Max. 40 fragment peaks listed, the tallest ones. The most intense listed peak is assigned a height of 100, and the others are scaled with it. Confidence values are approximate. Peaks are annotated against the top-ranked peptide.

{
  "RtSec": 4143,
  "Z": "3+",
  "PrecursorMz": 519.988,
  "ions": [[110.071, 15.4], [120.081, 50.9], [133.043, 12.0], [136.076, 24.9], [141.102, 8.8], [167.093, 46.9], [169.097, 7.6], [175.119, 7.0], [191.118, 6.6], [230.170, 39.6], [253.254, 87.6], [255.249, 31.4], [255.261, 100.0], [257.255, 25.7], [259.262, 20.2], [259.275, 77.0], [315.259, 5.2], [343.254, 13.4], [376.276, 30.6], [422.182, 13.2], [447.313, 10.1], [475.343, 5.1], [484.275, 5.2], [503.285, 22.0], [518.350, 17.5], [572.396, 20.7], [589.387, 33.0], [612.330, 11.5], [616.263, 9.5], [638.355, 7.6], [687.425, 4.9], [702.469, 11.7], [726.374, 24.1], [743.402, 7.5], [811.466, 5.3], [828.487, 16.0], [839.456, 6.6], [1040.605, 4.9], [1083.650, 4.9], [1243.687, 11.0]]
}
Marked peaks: intact tag 230.170, y1 376.276, y2 447.313, b2-NH3 484.275, y3 518.350, y4 589.387, b3-NH3 612.330, y5 702.469, b4-NH3 726.374, b4 743.402, b5-NH3 839.456, b7 1040.605
Best match: (tmt)-DRQNIIAAAK(tmt) - 0.99
Mods: a TMT 6/10/11-plex tag on the N-terminus and a TMT 6/10/11-plex tag on K10 | Molecular formula: C62[13C]8H122N18[15N]2O19 | Share of listed intensity explained: 23% | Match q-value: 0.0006 | Protein: Talin (MGAL_10B081162, A0A8B6F0P5) | Protein positions: 645-654 | Protein's organism: Mytilus galloprovincialis | Observed mass: 1556.942 Da | Order not shown by the fragments: D1-N4

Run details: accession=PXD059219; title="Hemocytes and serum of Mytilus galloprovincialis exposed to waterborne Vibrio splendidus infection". This sample is of Mytilus galloprovincialis origin. Sample details: run type: fraction series; material: hemocytes; tmt mix: 5 control and 5 Vibrio splendidus infected pools; fraction: high pH fraction 5. The digesting enzyme was trypsin. Which instrument? LTQ Orbitrap Elite.